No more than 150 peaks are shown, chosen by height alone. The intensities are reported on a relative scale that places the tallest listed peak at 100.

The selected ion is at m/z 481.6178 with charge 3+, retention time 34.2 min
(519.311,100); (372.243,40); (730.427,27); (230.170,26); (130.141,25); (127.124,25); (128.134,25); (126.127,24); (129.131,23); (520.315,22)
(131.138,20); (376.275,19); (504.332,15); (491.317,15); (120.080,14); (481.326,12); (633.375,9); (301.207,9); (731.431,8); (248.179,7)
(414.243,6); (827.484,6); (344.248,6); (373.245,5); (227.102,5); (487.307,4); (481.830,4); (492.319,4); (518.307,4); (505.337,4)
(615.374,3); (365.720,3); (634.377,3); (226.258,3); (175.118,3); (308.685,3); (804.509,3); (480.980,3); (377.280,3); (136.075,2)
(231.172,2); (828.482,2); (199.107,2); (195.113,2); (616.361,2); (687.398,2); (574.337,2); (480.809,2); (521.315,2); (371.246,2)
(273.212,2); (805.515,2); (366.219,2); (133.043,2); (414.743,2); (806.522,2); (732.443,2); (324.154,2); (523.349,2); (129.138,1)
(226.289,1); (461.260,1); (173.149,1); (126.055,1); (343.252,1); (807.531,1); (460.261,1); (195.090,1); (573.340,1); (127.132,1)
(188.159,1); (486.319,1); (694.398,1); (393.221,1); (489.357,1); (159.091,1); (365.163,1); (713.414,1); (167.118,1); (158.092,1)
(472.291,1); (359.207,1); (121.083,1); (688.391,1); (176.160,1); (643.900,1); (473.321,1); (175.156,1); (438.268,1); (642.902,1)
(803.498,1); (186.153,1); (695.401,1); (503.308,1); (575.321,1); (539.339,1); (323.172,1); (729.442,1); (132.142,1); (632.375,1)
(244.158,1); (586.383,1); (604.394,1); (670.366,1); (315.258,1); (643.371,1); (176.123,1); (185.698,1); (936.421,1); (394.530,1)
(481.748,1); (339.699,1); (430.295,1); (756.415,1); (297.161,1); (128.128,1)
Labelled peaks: 376.275 y1 +K(+229.16); 504.332 y2 +Q; 633.375 y3 +E; 730.427 y4 +P; 365.720 y4 2+; 827.484 y5 +P; 414.243 y5 2+; 301.207 b1 +(+229.16)-A; 372.243 b2 +A; 519.311 b3 +F; 616.361 b4 +P; 713.414 b5 +P; 486.319 y2-H2O; 487.307 y2-NH3; 244.158 y2-NH3 2+; 273.212 a1; 344.248 a2; 491.317 a3; 167.118 int PP-CO; 195.113 int PP; 199.107 int PE-CO; 227.102 int PE; 324.154 int PPE; 120.080 Imm-F; 230.170 whole tag; 126.127 tag reporter; 127.124 tag reporter; 127.132 tag reporter; 128.128 tag reporter; 128.134 tag reporter; 129.131 tag reporter; 129.138 tag reporter; 130.141 tag reporter; 131.138 tag reporter; 121.083 Imm-F iso1; 132.142 tag reporter iso1; 231.172 whole tag iso1; 366.219 y4 2+ iso1; 373.245 b2 iso1; 377.280 y1 iso1; 414.743 y5 2+ iso1; 492.319 a3 iso1; 505.337 y2 iso1; 520.315 b3 iso1; 521.315 b3 iso2; 634.377 y3 iso1; 731.431 y4 iso1; 828.482 y5 iso1
Interpretation: (+229.16)-AAFPPPEQK(+229.16)
Estimated confidence: 99%
PTMs: a TMT 6/10/11-plex tag on the N-terminus and a TMT 6/10/11-plex tag on K9
Formula: C62[13C]8H109N13[15N]2O17
Calculated mass: 1441.8335 Da
Share of listed intensity explained: 83%
Cleavages seen: 8 of 8
Stretches of unproven order: none

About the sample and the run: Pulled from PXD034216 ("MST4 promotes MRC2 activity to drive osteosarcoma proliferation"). The sample was obtained from Homo sapiens. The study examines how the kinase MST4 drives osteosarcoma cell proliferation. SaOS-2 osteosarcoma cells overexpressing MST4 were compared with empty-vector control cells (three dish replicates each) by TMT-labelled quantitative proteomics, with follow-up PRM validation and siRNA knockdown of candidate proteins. Sample conditions: strain: SaOS-2; material: osteosarcoma cells; tmt mix: MST4 overexpression and empty vector control, three replicates each. Cleaved with trypsin. Instrument: Orbitrap Fusion (fragmentation by HCD).